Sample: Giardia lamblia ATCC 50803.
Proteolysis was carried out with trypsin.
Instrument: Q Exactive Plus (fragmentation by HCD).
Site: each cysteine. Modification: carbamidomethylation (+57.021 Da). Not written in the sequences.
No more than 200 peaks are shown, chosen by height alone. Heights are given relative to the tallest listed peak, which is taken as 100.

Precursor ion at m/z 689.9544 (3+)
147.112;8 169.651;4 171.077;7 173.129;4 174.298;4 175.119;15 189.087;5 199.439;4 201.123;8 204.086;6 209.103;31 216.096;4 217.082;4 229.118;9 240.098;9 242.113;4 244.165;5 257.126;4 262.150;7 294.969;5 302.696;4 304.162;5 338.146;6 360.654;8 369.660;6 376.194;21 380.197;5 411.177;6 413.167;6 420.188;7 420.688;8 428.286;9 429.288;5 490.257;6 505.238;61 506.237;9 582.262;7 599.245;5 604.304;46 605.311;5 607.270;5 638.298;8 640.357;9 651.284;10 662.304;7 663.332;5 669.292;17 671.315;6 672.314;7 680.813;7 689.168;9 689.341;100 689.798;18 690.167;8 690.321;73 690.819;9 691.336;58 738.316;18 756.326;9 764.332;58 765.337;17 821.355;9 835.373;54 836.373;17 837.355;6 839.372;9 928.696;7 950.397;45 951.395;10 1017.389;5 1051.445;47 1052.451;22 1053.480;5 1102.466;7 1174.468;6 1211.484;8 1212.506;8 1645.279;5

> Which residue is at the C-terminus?
Arginine, symbol R.

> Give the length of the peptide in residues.
It has 20 residues.

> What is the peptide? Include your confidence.
AHSAGTGSSTCTDACVENSR
Match confidence: secure, 99%

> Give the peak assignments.
171.077,internal-ST-H2O
175.119,y1+
189.087,internal-ST
201.123,internal-VE-CO
209.103,b2+
216.096,internal-SAG
217.082,internal-TD
229.118,internal-VE
262.150,y2+
369.660,b9-H2O++
376.194,y3+
420.188,b10-H2O++
505.238,y4+
506.237,y4+ M+1
582.262,b7+
604.304,y5+
605.311,y5+ M+1
651.284,b8-H2O+
669.292,b8+
738.316,b9-H2O+
756.326,b9+
764.332,y6+
765.337,y6+ M+1
835.373,y7+
836.373,y7+ M+1
950.397,y8+
951.395,y8+ M+1
1051.445,y9+
1052.451,y9+ M+1
1211.484,y10+

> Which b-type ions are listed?
b2, b7, b8 and b9.

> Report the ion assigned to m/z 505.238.
The annotation at m/z 505.238 is y4+, which stands for the last 4 residues (ENSR), charge 1+.